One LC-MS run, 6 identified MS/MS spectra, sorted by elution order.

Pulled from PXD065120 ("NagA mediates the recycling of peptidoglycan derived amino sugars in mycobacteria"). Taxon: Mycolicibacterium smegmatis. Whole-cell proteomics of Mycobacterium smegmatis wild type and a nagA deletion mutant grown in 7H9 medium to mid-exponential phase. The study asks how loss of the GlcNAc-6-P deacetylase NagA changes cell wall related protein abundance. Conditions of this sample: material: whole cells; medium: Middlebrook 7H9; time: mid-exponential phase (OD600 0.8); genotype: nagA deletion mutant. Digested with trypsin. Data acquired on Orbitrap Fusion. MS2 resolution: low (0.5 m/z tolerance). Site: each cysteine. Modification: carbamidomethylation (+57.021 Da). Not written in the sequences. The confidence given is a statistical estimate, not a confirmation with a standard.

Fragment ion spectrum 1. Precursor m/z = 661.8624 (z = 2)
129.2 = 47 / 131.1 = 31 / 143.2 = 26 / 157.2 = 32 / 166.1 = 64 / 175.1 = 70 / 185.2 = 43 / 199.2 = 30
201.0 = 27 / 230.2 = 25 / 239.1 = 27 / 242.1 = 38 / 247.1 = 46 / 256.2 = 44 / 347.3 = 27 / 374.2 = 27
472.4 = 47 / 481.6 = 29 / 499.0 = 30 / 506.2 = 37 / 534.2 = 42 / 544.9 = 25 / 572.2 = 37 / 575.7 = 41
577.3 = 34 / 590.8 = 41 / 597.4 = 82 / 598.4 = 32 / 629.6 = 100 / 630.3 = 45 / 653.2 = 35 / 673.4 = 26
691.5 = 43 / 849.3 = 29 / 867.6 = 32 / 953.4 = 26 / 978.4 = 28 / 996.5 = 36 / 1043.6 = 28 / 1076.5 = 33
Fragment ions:
175.1  y_1 +R
374.2  y_4 +AGA
572.2  y_6 +VV
673.4  y_7 +T
867.6  y_9 +GH
996.5  y_10 +E
499.0  y_10^2
534.2  y_11^2 +A
590.8  y_12^2 +L
143.2  b_2 +AA
256.2  b_3 +L
157.2  y_1-H2O
978.4  y_10-H2O
239.1  b_3-NH3
653.2  p-H2O^2
Best candidate: AALAEGHTVVAGAR - very strong
Mass error: -0.0 ppm; Backbone bonds with an ion: 8 of 13; Protein: Short-chain dehydrogenase/reductase SDR (MSMEG_2808, A0QW51)

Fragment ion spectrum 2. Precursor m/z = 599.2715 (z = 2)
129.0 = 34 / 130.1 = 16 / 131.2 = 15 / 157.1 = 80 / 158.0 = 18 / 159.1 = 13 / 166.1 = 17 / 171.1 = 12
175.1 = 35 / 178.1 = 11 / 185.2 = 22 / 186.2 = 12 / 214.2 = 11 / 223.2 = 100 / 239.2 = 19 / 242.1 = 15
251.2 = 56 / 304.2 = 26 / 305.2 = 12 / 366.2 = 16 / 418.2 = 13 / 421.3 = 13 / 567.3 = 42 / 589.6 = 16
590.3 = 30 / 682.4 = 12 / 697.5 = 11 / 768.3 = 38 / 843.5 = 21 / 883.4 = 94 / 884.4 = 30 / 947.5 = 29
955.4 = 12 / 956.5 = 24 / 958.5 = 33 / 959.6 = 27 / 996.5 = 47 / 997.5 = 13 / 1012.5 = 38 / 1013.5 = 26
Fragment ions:
175.1  y_1 +R
947.5  y_7
251.2  b_2 +HL
366.2  b_3 +D
157.1  y_1-H2O
304.2  y_2-H2O
223.2  a_2
590.3  p-H2O^2
Best candidate: HLDAFEYM(+15.99)R - strong
Mass error: +0.0 ppm; Backbone bonds with an ion: 3 of 8; Protein: Adenosine deaminase (add, A0QT14)

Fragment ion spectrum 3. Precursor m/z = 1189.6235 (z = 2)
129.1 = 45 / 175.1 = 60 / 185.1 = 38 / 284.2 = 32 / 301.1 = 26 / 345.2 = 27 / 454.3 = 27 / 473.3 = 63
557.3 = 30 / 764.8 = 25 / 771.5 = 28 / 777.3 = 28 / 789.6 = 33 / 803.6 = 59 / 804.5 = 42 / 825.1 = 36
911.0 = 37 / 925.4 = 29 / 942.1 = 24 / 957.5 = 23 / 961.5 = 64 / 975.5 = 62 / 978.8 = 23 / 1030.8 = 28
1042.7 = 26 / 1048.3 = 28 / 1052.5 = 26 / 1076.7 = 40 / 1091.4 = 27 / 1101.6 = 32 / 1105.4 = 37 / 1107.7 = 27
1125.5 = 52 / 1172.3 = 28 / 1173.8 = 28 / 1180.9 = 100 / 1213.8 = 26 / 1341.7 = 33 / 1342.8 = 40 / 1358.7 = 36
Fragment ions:
771.5  y_7
975.5  y_9 +GF
1213.8  y_11 +TH
789.6  y_15^2
825.1  y_16^2 +A
1048.3  y_20^2
1076.7  y_21^2 +G
284.2  b_3 +LLG
1052.5  b_11
129.1  y_1-H2O
957.5  y_9-H2O
1107.7  b_22-H2O^2
1180.9  p-H2O^2
Best candidate: LLGMSLDAGGHLTHGFRPNISGK - strong
Mass error: -0.0 ppm; Backbone bonds with an ion: 8 of 22; Protein: Serine hydroxymethyltransferase (glyA, A0R2V7)

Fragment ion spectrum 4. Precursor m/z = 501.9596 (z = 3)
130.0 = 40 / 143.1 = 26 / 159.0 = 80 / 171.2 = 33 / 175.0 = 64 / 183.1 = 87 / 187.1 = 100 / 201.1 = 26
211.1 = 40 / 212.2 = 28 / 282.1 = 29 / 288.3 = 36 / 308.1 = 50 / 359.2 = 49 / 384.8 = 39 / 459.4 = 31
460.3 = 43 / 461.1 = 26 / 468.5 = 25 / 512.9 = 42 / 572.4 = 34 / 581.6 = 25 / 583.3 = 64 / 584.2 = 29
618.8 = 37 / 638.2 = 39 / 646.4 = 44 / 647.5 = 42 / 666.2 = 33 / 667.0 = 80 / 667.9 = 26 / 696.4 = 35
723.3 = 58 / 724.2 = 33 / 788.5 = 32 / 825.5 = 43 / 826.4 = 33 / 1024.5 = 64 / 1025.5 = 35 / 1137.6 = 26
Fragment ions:
175.0  y_1 +R
288.3  y_2 +L
583.3  y_5 +SAH
696.4  y_6 +L
825.5  y_7 +E
1024.5  y_9 +AQ
512.9  y_9^2
1137.6  y_10 +L
171.2  b_2 +LG
468.5  y_8-H2O^2
143.1  a_2
584.2  y_5 M+1
1025.5  y_9 M+1
Best candidate: LGVPLAQELSAHLR - very strong
Mass error: +0.0 ppm; Backbone bonds with an ion: 8 of 13; Protein: Arginine deiminase (arcA, I7GE59)

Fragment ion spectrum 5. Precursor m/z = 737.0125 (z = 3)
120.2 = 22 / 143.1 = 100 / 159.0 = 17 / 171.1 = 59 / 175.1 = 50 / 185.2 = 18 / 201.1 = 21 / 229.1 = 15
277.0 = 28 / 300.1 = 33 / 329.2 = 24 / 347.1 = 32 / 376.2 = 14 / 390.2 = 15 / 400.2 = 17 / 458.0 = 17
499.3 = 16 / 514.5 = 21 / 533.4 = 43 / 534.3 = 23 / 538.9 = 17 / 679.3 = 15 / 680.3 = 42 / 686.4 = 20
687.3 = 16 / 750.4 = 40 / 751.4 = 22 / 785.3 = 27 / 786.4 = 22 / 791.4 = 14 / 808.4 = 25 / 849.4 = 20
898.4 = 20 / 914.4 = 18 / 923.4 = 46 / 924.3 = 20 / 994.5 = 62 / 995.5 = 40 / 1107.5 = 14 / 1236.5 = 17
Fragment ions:
175.1  y_1 +R
347.1  y_3 +GD
533.4  y_4 +W
680.3  y_5 +F
808.4  y_6 +Q
923.4  y_7 +D
994.5  y_8 +A
1107.5  y_9 +L
1236.5  y_10 +E
171.1  b_2 +AV
300.1  b_3 +E
499.3  b_6 +AGA
329.2  y_3-H2O
143.1  a_2
400.2  a_5
791.4  y_13^2 or y_6-NH3
120.2  imm(F)
159.0  imm(W)
924.3  y_7 M+1
995.5  y_8 M+1
Best candidate: AVEAGAEVVM(+15.99)ELADQFWGDR - very strong
Mass error: -0.0 ppm; Backbone bonds with an ion: 12 of 19; Protein: Glyoxalase/bleomycin resistance protein/dioxygenase (MSMEI_5530, I7FL00)

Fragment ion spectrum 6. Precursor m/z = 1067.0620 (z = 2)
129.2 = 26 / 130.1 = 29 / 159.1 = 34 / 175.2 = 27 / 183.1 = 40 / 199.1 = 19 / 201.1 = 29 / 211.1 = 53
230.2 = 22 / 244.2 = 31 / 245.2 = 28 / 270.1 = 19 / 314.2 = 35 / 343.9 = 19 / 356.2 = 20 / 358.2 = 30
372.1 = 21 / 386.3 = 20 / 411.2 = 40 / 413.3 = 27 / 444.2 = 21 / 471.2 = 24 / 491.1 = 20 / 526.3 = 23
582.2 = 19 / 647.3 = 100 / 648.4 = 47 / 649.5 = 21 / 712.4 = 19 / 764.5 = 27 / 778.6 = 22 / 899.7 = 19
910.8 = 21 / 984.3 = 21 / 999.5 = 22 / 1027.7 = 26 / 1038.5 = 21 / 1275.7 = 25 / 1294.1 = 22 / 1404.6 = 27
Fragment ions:
175.2  y_1 +R
647.3  y_5
1038.5  y_8 +LYD
1404.6  y_12
244.2  b_2 +WG
372.1  b_3 +Q
582.2  b_5 +PL
386.3  y_3-NH3
712.4  b_6-NH3
648.4  y_5 M+1
Best candidate: WGQPLFPIGVLYDPFVER - strong
Mass error: -0.0 ppm; Backbone bonds with an ion: 7 of 17